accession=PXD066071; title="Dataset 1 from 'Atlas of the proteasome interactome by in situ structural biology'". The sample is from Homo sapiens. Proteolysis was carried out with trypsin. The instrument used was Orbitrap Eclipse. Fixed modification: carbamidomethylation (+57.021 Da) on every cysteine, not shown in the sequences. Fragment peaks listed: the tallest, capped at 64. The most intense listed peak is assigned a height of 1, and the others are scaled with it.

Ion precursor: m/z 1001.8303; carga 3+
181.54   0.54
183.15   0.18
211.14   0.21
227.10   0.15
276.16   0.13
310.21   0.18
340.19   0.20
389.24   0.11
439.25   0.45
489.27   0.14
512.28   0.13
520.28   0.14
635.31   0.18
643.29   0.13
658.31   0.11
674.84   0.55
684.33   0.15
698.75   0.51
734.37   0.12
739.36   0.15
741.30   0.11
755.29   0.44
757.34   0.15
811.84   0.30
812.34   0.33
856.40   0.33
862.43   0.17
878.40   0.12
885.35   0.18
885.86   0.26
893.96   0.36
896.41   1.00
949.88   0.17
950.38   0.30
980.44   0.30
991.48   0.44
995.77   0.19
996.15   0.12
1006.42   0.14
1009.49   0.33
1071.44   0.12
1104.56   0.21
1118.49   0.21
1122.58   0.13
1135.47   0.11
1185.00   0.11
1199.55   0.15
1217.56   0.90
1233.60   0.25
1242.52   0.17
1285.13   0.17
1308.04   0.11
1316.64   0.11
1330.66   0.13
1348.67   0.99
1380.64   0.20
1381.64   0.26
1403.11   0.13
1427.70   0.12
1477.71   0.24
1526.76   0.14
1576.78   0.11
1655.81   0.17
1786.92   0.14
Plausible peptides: {"YASICQQN(-17.03)GIVPIVEPEILPDGDHDLK": "25%", "YASICQ(-17.03)QNGIVPIVEPEILPDGDHDLK": "5%", "YASICQQ(-17.03)NGIVPIVEPEILPDGDHDLK": "5%"}
Neutral mass: 3002.469 Da
Annotation for the leading candidate: 512.28 y4; 684.33 y6; 896.41 y8; 1009.49 y9; 1122.58 y10; 1348.67 y12; 674.84 y12²⁺; 1477.71 y13; 739.36 y13²⁺; 1576.78 y14; 1786.92 y16; 893.96 y16²⁺; 1285.13 y23²⁺; 1118.49 b10; 1217.56 b11; 1427.70 b13; 1526.76 b14; 1655.81 b15; 878.40 y8-H2O; 991.48 y9-H2O; 1104.56 y10-H2O; 1233.60 y11-H2O; 1330.66 y12-H2O; 1199.55 b11-H2O; 996.15 p-NH3³⁺; 183.15 internal PI-CO; 211.14 internal PI; 227.10 internal EP; 310.21 internal IVP; 340.19 internal PEI; 439.25 internal PIVE